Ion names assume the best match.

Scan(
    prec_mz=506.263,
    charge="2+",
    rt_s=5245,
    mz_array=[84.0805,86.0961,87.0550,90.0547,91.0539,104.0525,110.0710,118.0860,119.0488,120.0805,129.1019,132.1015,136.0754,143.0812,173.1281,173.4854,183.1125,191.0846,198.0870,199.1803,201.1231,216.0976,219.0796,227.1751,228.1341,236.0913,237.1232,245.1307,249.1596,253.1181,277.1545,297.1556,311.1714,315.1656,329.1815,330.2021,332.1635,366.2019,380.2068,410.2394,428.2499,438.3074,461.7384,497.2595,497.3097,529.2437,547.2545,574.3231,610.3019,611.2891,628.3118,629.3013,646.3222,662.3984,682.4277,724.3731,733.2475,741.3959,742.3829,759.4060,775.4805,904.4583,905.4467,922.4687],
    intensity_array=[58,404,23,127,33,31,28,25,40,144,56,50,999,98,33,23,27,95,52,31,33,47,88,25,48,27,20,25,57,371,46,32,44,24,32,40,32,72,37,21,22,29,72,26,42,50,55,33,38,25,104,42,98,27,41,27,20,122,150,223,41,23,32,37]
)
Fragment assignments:
136.0754 → immonium Y
86.0961 → immonium L/I
253.1181 → y2
759.4060 → b7
742.3829 → b7-NH3
90.0547 → y1
741.3959 → b7-H2O
628.3118 → b6-H2O
646.3222 → b6
191.0846 → a2
219.0796 → b2
366.2019 → y3
249.1596 → int LY-CO
547.2545 → b5
198.0870 → int NT-H2O
529.2437 → b5-H2O
228.1341 → int LN
216.0976 → int NT
277.1545 → int LY
311.1714 → int LNT-H2O
629.3013 → b6-NH3
922.4687 → b8
173.1281 → int TV-CO
201.1231 → int TV
332.1635 → b3
905.4467 → b8-NH3
329.1815 → int LNT
297.1556 → int NTV-H2O
104.0525 → immonium M
183.1125 → int TV-H2O
497.2595 → parent-H2O²⁺
245.1307 → int ML
315.1656 → int NTV
904.4583 → b8-H2O
87.0550 → immonium N
428.2499 → int LNTV
Matches:
  SMLNTVLYA	secure, 99%
Elemental formula: C45H74N10O14S
Calculated mass: 1010.5107 Da
Explained intensity: 76%
Bonds covered: 6 of 8
Source protein: Protein arginine N-methyltransferase 1 (PRMT1, Q99873)
Neutral mass: 1010.511 Da
Residues the ladder does not order: S1-M2, N4-T5

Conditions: Sample organism: Homo sapiens. Which protease was used? None; the peptides were measured undigested. Data were collected with HCD fragmentation on Orbitrap Fusion.